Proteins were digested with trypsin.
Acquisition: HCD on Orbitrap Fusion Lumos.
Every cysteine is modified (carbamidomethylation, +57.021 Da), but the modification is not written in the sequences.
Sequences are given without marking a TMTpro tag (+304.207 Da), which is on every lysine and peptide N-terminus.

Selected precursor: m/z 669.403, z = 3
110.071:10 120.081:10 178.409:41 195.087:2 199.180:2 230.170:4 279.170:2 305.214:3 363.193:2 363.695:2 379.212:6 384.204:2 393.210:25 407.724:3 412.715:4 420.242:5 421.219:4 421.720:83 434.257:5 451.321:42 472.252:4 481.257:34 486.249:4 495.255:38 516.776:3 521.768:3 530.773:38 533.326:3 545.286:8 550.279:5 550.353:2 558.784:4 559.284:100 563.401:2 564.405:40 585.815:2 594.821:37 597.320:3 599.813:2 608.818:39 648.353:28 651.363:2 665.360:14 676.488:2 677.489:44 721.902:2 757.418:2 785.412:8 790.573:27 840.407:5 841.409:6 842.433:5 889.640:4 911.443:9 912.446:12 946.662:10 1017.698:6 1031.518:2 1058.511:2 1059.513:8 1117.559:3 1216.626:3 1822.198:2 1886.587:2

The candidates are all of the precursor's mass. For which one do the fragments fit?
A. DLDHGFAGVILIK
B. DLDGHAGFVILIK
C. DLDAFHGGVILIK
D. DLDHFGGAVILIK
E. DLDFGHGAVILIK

A, that is, DLDHGFAGVILIK.

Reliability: 99%
Marked peaks: 559.28 -> b8++, 421.72 -> b5++, 677.49 -> y3, 451.32 -> y1, 564.41 -> y2, 608.82 -> b9++, 530.77 -> b7++, 495.26 -> b6++, 648.35 -> b3, 790.57 -> y4, 393.21 -> b4++, 665.36 -> b10++, 946.66 -> y6, 110.07 -> Imm-H, 120.08 -> Imm-F, 785.41 -> b4, 1017.70 -> y7, 420.24 -> b1, 550.28 -> b8-H2O++, 842.43 -> b5, 412.72 -> b5-H2O++, 486.25 -> b6-H2O++, 889.64 -> y5, 1117.56 -> b8, 1216.63 -> b9, 521.77 -> b7-H2O++, 305.21 -> whole tag, 533.33 -> b2, 384.20 -> b4-H2O++, 195.09 -> internal HG, 757.42 -> a4, 721.90 -> b11++, 599.81 -> b9-H2O++